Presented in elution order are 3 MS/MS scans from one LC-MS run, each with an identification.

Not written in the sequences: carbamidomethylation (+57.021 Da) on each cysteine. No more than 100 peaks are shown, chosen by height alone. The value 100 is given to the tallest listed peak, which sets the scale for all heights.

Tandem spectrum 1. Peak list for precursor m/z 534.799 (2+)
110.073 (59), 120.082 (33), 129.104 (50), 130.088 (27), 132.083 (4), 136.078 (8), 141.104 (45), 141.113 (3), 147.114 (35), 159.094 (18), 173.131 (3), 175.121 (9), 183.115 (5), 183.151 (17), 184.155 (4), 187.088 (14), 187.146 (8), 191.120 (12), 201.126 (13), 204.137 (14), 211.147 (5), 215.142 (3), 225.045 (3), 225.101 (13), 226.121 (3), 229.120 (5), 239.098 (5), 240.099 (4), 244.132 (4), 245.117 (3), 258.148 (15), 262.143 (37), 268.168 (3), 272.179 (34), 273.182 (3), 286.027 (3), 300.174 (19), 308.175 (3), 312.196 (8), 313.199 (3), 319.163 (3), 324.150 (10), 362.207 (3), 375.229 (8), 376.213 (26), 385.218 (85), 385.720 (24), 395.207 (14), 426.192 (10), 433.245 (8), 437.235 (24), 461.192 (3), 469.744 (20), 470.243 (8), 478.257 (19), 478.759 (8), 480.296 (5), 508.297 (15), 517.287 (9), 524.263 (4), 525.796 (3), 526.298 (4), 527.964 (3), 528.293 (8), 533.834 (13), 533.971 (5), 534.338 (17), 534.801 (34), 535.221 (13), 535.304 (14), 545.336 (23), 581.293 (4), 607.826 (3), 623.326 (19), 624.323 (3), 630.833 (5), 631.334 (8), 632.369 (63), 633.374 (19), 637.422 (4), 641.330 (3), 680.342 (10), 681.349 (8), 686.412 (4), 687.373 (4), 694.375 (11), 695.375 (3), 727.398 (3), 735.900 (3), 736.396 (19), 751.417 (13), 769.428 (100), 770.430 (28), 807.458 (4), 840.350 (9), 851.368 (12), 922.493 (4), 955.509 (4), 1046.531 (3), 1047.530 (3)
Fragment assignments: 110.073 (immonium H); 129.104 (y1-18); 130.088 (y1-17); 147.114 (y1); 159.094 (immonium W); 201.126 (int ID-28); 225.101 (int HS); 229.120 (int ID); 244.132 (y2-18); 245.117 (y2-17); 258.148 (int SGL); 262.143 (y2); 272.179 (a2); 273.182 (a2+i); 300.174 (b2); 308.175 (y6-17^2); 324.150 (int WH); 375.229 (y3); 376.213 (y7-18^2); 385.218 (y7^2); 385.720 (y7^2+i); 395.207 (int HSGL); 437.235 (b3); 469.744 (y8-17^2); 470.243 (y8-17^2+i); 478.257 (y8^2); 478.759 (y8^2+i); 524.263 (b4); 525.796 (precursor-18^2); 526.298 (precursor-18^2+i); 534.801 (precursor^2); 535.304 (precursor^2+i); 545.336 (y5); 581.293 (b5); 632.369 (y6); 633.374 (y6+i); 694.375 (b6); 695.375 (b6+i); 751.417 (y7-18); 769.428 (y7); 770.430 (y7+i); 807.458 (b7); 922.493 (b8); 955.509 (y8)
Best candidate: LWHSGLIDK
Reliability: 0.99
Matched intensity: 67%; Bond coverage: 8 of 8; Protein match: Torsin-1B (TOR1B, O14657)

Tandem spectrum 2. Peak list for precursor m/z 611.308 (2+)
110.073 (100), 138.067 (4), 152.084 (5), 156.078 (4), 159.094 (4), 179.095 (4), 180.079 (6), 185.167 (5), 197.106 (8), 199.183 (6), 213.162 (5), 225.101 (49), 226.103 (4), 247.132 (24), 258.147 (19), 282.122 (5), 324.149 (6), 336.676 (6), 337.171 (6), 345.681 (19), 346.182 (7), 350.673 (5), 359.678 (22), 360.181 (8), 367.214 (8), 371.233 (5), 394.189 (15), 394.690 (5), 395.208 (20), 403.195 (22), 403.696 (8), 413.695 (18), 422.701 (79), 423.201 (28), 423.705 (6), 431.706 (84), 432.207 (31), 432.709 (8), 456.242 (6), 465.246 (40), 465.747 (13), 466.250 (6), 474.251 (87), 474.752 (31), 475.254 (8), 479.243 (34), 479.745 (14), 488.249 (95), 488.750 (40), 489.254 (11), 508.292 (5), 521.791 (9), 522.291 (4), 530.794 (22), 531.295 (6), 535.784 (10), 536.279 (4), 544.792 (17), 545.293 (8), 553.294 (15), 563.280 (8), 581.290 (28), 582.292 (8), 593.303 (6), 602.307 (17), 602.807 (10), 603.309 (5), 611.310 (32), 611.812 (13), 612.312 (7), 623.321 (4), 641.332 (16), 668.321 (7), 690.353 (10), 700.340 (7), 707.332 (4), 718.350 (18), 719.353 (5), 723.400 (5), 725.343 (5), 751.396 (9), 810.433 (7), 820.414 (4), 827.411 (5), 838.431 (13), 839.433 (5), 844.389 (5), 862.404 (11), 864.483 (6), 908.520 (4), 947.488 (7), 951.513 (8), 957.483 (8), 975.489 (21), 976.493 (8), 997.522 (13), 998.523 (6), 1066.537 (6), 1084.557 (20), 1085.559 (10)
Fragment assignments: 110.073 (immonium H); 159.094 (immonium W); 197.106 (a2); 225.101 (b2); 226.103 (b2+i); 247.132 (y2); 258.147 (int SGL); 282.122 (b3); 324.149 (int WH); 350.673 (b6-18^2); 359.678 (b6^2); 360.181 (b6^2+i); 367.214 (a4); 371.233 (int SGLI); 394.189 (b7-18^2); 394.690 (b7-18^2+i); 395.208 (b4); 403.195 (b7^2); 403.696 (b7^2+i); 422.701 (b8-18^2); 423.201 (b8-18^2+i); 423.705 (b8-18^2+2i); 431.706 (b8^2); 432.207 (b8^2+i); 432.709 (b8^2+2i); 479.243 (b9-18^2); 479.745 (b9-18^2+i); 488.249 (b9^2); 488.750 (b9^2+i); 489.254 (b9^2+2i); 535.784 (b10-18^2); 544.792 (b10^2); 545.293 (b10^2+i); 553.294 (a5); 563.280 (b5-18); 581.290 (b5); 582.292 (b5+i); 602.307 (precursor-18^2); 602.807 (precursor-18^2+i); 603.309 (precursor-18^2+2i); 611.310 (precursor^2); 611.812 (precursor^2+i); 612.312 (precursor^2+2i); 623.321 (y6-18); 641.332 (y6); 690.353 (a6); 700.340 (b6-18); 718.350 (b6); 719.353 (b6+i); 827.411 (y7); 844.389 (b8-18); 862.404 (b8); 957.483 (b9-18); 975.489 (b9); 976.493 (b9+i); 997.522 (y9); 998.523 (y9+i); 1066.537 (y10-18); 1084.557 (y10); 1085.559 (y10+i)
Best candidate: HSGLWHSGLID
Reliability: 0.99
Matched intensity: 72%; Bond coverage: 10 of 10; Protein match: Torsin-1B (TOR1B, O14657)

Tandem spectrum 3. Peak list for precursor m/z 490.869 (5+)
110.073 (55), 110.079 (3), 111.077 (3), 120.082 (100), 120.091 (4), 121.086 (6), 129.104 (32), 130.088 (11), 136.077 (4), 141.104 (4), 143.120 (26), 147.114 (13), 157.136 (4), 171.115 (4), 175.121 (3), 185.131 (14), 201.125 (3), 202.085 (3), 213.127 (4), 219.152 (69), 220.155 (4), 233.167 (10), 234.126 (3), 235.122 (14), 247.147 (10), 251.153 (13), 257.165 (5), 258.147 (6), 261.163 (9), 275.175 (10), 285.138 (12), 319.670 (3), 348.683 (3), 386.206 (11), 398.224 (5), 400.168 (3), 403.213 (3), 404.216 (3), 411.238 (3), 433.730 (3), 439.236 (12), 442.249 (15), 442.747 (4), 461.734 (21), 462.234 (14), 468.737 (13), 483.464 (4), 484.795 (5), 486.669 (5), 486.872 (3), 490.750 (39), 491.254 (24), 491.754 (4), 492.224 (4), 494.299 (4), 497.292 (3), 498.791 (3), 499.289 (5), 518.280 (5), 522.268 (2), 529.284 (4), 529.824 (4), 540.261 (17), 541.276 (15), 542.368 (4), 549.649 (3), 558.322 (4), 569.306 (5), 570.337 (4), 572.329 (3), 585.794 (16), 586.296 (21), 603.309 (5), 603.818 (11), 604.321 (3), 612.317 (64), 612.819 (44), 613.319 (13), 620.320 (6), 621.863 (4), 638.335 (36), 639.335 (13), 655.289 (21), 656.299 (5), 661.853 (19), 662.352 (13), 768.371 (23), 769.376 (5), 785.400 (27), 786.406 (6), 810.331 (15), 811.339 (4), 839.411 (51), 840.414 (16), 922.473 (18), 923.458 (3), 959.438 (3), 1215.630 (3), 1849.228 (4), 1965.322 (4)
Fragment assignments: 110.073 (immonium H); 111.077 (immonium H+i); 120.082 (immonium F); 121.086 (immonium F+i); 129.104 (y1-18); 130.088 (y1-17); 147.114 (y1); 202.085 (int SN); 219.152 (int FV-28); 220.155 (int FV-28+i); 233.167 (int LF-28); 235.122 (int PH); 247.147 (int FV); 251.153 (int HL); 257.165 (y2-18); 258.147 (y2-17); 261.163 (int LF); 275.175 (y2); 285.138 (int HF); 319.670 (y5^2); 386.206 (y3-18); 398.224 (int HLF); 404.216 (y3); 439.236 (int STLH); 461.734 (y7^2); 462.234 (y7^2+i); 492.224 (int PHEQ); 497.292 (int FVHL); 518.280 (y8^2); 541.276 (y4); 603.309 (y10-18^2); 612.317 (y10^2); 612.819 (y10^2+i); 613.319 (y10^2+2i); 620.320 (y5-18); 638.335 (y5); 639.335 (y5+i); 661.853 (y11^2); 662.352 (y11^2+i); 768.371 (y6-17); 769.376 (y6-17+i); 785.400 (y6); 786.406 (y6+i); 922.473 (y7)
Best candidate: (+42.01)-LKSNFVHLFVSTLHFPHEQK
Reliability: 0.99
Matched intensity: 63%; Bond coverage: 10 of 19; Protein match: Torsin-1B (TOR1B, O14657)

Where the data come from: Sample from Homo sapiens. Dissociation method: HCD.